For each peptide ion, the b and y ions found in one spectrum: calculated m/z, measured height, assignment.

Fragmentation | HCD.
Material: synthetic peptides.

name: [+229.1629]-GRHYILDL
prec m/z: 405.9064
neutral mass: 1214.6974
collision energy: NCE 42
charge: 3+
132.102 = 7202 y1
222.150 = 2100 b2^2
247.129 = 1700 y2
287.192 = 400 b1
290.679 = 8101 b3^2
372.211 = 10000 b4^2
428.753 = 2400 b5^2
443.293 = 5298 b2
485.295 = 700 b6^2
542.809 = 300 b7^2
580.352 = 1300 b3
743.415 = 1700 b4
856.499 = 500 b5

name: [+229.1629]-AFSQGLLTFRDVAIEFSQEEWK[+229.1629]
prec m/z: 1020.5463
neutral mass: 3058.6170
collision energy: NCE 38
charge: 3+
301.207 = 6099 b1
376.276 = 10000 y1
448.276 = 3000 b2
535.308 = 2300 b3
562.355 = 8701 y2
663.366 = 1899 b4
675.890 = 900 b10^2
691.398 = 3601 y3
720.388 = 2100 b5
733.404 = 5000 b11^2
782.938 = 900 b12^2
818.456 = 2300 b13^2
820.440 = 2800 y4
833.472 = 4099 b6
874.998 = 1400 b14^2
939.520 = 4500 b15^2
946.556 = 3201 b7
948.499 = 1400 y5
1013.054 = 1300 b16^2
1035.531 = 2300 y6
1047.604 = 1600 b8
1056.570 = 1200 b17^2
1057.541 = 800 y15^2
1120.599 = 500 b18^2
1182.599 = 1801 y7
1185.121 = 1500 b19^2
1199.136 = 900 y18^2
1249.642 = 2100 b20^2
1306.682 = 1200 y20^2
1311.642 = 1500 y8
1342.682 = 500 b21^2
1380.216 = 600 y21^2
1424.726 = 500 y9
1495.763 = 1000 y10

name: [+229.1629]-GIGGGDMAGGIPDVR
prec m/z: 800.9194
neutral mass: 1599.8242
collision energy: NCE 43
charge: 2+
175.119 = 3101 y1
274.187 = 10000 y2
287.192 = 2100 b1
400.276 = 700 b2
457.297 = 500 b3
486.267 = 400 y4
514.319 = 300 b4
571.340 = 200 b5
656.373 = 100 y6
686.367 = 2900 b6
713.394 = 200 y7
784.431 = 200 y8
817.408 = 800 b7
888.445 = 400 b8
915.472 = 600 y9
945.466 = 700 b9
1002.488 = 1300 b10
1115.572 = 100 b11
1201.563 = 200 y13
1327.651 = 100 b13